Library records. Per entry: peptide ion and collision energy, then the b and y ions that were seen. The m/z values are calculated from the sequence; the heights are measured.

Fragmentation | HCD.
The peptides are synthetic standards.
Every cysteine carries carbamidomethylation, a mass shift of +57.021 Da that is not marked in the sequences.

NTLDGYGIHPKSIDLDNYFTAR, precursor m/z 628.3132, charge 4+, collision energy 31
175.119	140	y1
216.098	330	b2
246.156	90	y2
329.182	70	b3
347.204	509	y3
494.272	999	y4
500.248	20	y8^2
559.618	20	y14^3
657.336	370	y5
689.681	40	y18^3
728.024	40	y19^3
765.718	30	y20^3
770.394	140	y13^2
771.378	310	y6
812.920	20	b15^2
838.923	70	y14^2
886.405	190	y7
923.976	80	y16^2
927.455	50	b17^2
971.458	30	b9
999.489	80	y8
1034.018	100	y18^2
1091.532	110	y19^2
1114.516	60	y9
1314.632	40	y11
1539.780	40	y13

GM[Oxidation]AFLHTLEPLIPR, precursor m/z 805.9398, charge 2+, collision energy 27
175.119	118	y1
205.064	103	b2
272.172	602	y2
276.101	206	b3
385.256	44	y3
423.170	191	b4
536.254	162	b5
538.317	397	y9^2
594.859	132	y10^2
595.393	881	y5
668.393	220	y11^2
673.313	382	b6
703.911	132	y12^2
724.435	382	y6
837.519	426	y7
887.444	118	b8
938.567	911	y8
1016.487	367	b9
1075.626	999	y9
1188.710	294	y10
1335.778	73	y11
1339.708	206	b12

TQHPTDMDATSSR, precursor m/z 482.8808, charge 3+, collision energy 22
175.119	50	y1
225.619	180	y4^2
230.114	50	b2
261.138	120	y5^2
262.151	90	y2
318.651	40	y6^2
340.654	130	b6^2
349.183	669	y3
367.172	170	b3
384.171	40	y7^2
406.174	50	b7^2
450.231	999	y4
463.687	739	b8^2
499.206	260	b9^2
521.268	519	y5
540.735	140	y10^2
549.730	90	b10^2
565.273	50	b5
609.264	40	y11^2
636.295	589	y6
680.300	420	b6
767.335	50	y7
811.340	160	b7
882.362	40	y8
926.367	310	b8
997.404	180	b9

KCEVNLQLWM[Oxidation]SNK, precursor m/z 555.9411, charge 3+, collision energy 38
147.113	170	y1
261.156	230	y2
289.133	150	b2
316.147	110	b5^2
348.188	559	y3
372.689	70	b6^2
418.175	300	b3
493.260	20	b8^2
495.223	509	y4
517.244	500	b4
631.287	999	b5
681.302	669	y5
744.371	350	b6
794.387	470	y6
872.429	130	b7
922.445	50	y7
985.514	30	b8

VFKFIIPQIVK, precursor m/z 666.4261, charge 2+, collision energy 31
147.113	230	y1
246.181	150	y2
247.144	160	b2
359.265	50	y3
375.239	130	b3
522.307	360	b4
543.358	909	y9^2
584.377	879	y5
616.892	130	y10^2
635.392	170	b5
697.461	440	y6
748.476	150	b6
810.545	549	y7
957.613	999	y8
973.587	80	b8
1085.708	270	y9
1185.739	40	b10

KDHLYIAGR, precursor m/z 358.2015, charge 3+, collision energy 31
175.119	280	y1
191.098	20	b3^2
208.634	10	y4^2
232.140	160	y2
244.129	40	b2
247.640	20	b4^2
303.178	999	y3
329.171	30	b5^2
381.188	230	b3
415.238	20	y7^2
416.262	709	y4
472.751	10	y8^2
494.272	150	b4
579.325	250	y5
657.336	50	b5
692.409	50	y6

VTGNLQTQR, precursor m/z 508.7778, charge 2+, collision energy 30
175.119	70	y1
201.123	330	b2
303.178	60	y2
323.188	20	y5^2
372.188	60	b4
380.209	30	y6^2
404.225	250	y3
408.720	20	y7^2
459.244	190	y8^2
485.272	40	b5
532.284	380	y4
645.368	220	y5
759.411	120	y6
816.432	999	y7
917.480	340	y8

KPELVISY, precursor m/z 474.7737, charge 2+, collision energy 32
182.081	999	y1
226.155	90	b2
269.113	729	y2
355.198	70	b3
384.237	30	b7^2
468.282	180	b4
567.350	719	b5
680.434	579	b6
767.466	220	b7

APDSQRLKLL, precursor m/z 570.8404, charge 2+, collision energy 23
132.102	10	y1
169.097	50	b2
245.186	150	y2
284.124	60	b3
373.281	40	y3
429.282	70	y7^2
448.751	420	b8^2
486.365	10	y4
486.795	130	y8^2
505.293	999	b9^2
535.322	450	y9^2
642.466	20	y5
655.316	20	b6
768.400	60	b7
770.525	20	y6
857.557	80	y7
896.495	230	b8
972.584	130	y8
1069.636	10	y9

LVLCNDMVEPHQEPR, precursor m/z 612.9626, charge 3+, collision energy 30
175.119	50	y1
213.160	659	b2
272.172	440	y2
326.244	60	b3
333.670	70	y5^2
382.196	240	y6^2
401.214	90	y3
446.717	40	y7^2
496.251	50	y8^2
529.273	160	y4
561.772	90	y9^2
619.285	140	y10^2
666.332	80	y5
676.307	260	y11^2
715.344	20	b6
756.322	470	y12^2
763.385	999	y6
812.864	450	y13^2
862.398	60	y14^2
892.427	450	y7
991.496	250	y8
1122.536	110	y9
1237.563	60	y10
1351.606	110	y11

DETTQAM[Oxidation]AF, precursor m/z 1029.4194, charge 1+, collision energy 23
245.077	40	b2
346.124	100	b3
384.159	250	y3
447.172	60	b4
455.196	380	y4
575.231	290	b5
583.254	360	y5
646.268	909	b6
684.302	300	y6
785.350	230	y7
793.303	829	b7
864.340	999	b8

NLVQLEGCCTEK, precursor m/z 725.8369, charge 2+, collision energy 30
147.113	60	y1
228.134	999	b2
276.155	30	y2
327.203	639	b3
377.203	70	y3
455.261	80	b4
537.234	130	y4
562.739	30	y9^2
568.345	50	b5
612.273	20	y10^2
697.264	100	y5
697.388	10	b6
754.286	589	y6
883.328	669	y7
996.412	819	y8
1124.471	639	y9
1223.539	460	y10